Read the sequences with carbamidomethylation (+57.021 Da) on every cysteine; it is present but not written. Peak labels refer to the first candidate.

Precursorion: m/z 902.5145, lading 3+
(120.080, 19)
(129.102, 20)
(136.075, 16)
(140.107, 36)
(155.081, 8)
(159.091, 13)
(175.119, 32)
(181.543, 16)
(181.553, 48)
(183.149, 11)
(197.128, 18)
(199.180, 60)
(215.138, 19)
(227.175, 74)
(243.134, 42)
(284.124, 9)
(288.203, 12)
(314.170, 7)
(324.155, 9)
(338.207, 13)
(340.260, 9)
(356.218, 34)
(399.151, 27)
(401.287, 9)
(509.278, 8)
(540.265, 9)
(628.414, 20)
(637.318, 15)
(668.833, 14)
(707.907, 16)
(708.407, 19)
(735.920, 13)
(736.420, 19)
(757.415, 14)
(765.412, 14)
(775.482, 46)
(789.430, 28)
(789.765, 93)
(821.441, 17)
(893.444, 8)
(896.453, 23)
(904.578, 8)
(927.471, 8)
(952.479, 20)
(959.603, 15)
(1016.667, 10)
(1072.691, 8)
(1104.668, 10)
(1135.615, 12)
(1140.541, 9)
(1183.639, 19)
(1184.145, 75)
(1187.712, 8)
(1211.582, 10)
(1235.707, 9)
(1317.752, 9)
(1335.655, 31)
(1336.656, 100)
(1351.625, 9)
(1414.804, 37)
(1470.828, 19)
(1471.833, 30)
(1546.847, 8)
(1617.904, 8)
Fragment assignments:
- 175.119: y1
- 288.203: y2
- 401.287: y3
- 628.414: y5
- 775.482: y6
- 959.603: y7
- 1072.691: y8
- 1187.712: y9
- 1470.828: y12
- 735.920: y12++
- 1183.639: y20++
- 789.430: y20+++
- 227.175: b2
- 340.260: b3
- 1104.668: b10
- 1235.707: b11
- 199.180: a2
- 284.124: int. PGE
- 314.170: int. ELA
- 324.155: int. PPE
- 399.151: int. PGED
- 120.080: Imm-F
- 736.420: y12++ isotope
- 1471.833: y12 isotope
Proposed sequence: IILPPEKELAMPGEDLK[Propionyl]FNLILR
Est. probability: 0.90
Alternative assignments: none in contention
PTMs: propionylation on K17
Formula: C126H209N29O34S
Monoisotopic mass: 2704.5237 Da
Explained intensity: 36%
Bond coverage: 12 of 22
Source protein: Elongation factor Tu, mitochondrial (TUFM, P49411)
Position in protein: 392-414
Species: Homo sapiens
Observed mass: 2704.522 Da
Order not shown by the fragments: P4-A10, P12-E14, N19-L20

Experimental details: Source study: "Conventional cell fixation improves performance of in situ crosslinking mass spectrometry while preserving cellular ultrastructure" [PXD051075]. Species listed for the study: Escherichia coli and Homo sapiens. Conditions of this sample: strain: A549; material: cells; treatment: 4% formaldehyde fixation; dose: 1 mM labeling reagent; time: 30 min labeling; medium: Ham's F-12K with 10% FBS. Proteolysis: trypsin. Data were collected with HCD fragmentation on Orbitrap Eclipse.